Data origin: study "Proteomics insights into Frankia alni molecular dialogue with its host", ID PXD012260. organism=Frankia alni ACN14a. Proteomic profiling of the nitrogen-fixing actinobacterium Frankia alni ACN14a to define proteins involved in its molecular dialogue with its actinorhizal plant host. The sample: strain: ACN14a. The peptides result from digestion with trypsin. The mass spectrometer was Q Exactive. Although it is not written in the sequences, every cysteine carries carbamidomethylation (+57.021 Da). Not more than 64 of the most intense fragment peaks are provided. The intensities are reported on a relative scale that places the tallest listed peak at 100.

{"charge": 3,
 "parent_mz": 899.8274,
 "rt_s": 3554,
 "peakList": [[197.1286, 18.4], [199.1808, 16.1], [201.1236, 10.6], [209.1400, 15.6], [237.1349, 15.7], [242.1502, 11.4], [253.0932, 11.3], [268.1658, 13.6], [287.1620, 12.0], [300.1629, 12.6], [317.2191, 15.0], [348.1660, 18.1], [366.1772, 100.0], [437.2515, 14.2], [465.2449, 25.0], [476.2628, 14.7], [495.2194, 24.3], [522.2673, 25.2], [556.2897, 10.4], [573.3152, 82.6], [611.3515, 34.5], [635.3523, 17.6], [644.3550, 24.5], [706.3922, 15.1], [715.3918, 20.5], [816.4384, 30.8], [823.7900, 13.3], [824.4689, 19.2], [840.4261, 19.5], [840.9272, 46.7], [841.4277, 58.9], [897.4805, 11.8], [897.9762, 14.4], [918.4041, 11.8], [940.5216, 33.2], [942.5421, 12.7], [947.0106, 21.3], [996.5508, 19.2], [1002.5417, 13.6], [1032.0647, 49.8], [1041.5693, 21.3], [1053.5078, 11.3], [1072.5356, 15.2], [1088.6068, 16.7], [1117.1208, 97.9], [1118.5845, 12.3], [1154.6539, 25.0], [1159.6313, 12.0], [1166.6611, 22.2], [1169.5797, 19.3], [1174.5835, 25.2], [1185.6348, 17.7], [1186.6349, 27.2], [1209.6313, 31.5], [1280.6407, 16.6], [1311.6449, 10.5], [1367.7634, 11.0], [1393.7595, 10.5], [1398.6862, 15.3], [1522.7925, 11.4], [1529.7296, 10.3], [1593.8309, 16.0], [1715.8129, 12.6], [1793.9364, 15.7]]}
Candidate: IDHVGIAVVSLAEAIPRYEEAFGLK
P(correct): 99%
PTMs: none
Molecular formula: C124H197N31O36
Backbone bonds with an ion: 14 of 24
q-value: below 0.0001
Protein: VOC domain-containing protein (FRAAL4275, Q0RHV6)
Protein's organism: Frankia alni
Order not fixed by the main ion series: I1-D2, S10-L11, A14-I15, P16-E20, A21-F22, G23-K25
Fragment assignments:
201.1236: a2
242.1502: int. GIA
268.1658: y5^2
317.2191: y3
348.1660: b3-18
366.1772: b3
437.2515: a4
465.2449: b4
522.2673: b5
635.3523: b6
706.3922: b7
823.7900: y23^3
897.4805: y16^2
897.9762: y16^2 isotope
947.0106: y17^2
996.5508: y18^2
1032.0647: y19^2
1088.6068: y20^2
1117.1208: y21^2
1166.6611: y22^2
1209.6313: y10
1393.7595: y12
1522.7925: y13
1593.8309: y14
1793.9364: y16
Looks chimeric with: YGLVNVLTPVGEALAGAR (2+, m/z 900.51): y10 940.5216, y11 1041.5693, y12 1154.6539, y14 1367.7634